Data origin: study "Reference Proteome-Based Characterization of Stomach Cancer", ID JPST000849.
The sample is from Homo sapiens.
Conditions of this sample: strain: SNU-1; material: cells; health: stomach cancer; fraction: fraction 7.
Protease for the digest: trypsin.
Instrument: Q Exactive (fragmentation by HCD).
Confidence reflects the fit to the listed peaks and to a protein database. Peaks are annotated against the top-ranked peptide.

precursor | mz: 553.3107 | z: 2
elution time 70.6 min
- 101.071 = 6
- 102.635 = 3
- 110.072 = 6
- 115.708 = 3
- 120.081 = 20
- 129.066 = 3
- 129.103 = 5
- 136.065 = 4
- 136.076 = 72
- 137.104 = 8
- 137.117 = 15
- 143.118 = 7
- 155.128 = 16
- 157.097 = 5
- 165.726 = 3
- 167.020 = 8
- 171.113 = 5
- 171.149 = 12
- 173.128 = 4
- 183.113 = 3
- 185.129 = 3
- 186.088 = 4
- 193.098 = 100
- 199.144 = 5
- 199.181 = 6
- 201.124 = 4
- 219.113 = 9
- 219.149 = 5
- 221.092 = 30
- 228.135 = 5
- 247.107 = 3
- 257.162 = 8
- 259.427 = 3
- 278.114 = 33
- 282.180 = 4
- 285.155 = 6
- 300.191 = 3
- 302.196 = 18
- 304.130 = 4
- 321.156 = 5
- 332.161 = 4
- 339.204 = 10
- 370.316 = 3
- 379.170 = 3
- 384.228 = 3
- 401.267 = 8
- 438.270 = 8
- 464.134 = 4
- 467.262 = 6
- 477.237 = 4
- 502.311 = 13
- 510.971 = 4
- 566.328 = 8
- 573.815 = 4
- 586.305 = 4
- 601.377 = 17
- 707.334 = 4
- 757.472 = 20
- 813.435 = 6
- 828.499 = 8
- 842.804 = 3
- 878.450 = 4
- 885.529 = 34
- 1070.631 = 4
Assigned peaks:
| m/z | ion |
|---|---|
| 155.128 | y1 +K[Label:13C(6)15N(2)] |
| 302.196 | y2 +F |
| 401.267 | y3 +V |
| 502.311 | y4 +T |
| 601.377 | y5 +V |
| 757.472 | y7 +GV |
| 828.499 | y8 +A |
| 885.529 | y9 +G |
| 221.092 | b2 +GY |
| 278.114 | b3 +G |
| 137.117 | y1-18 |
| 586.305 | b7-18 |
| 193.098 | a2 |
| 101.071 | int(GA-28) |
| 129.066 | int(GA) |
| 129.103 | int(GV-28) |
| 157.097 | int(GV) |
| 171.149 | int(VV-28) |
| 173.128 | int(VT-28) |
| 183.113 | int(VT-18) |
| 186.088 | int(GAG) |
| 199.144 | int(VV) |
| 201.124 | int(VT) |
| 228.135 | int(AGV) |
| 282.180 | int(VVT-18) |
| 285.155 | int(GAGV) |
| 300.191 | int(VVT) |
| 120.081 | imm(F) |
| 136.076 | imm(Y) |
Candidate peptides:
#1 GYGAGVVTVFK[Label:13C(6)15N(2)] | firm
Mods: a heavy SILAC label on K11
Calculated mass: 1104.6059 Da
Precursor error: +0.9 ppm
Share of listed intensity explained: 73%
Bonds covered: 8 of 10
Measured neutral mass: 1104.607 Da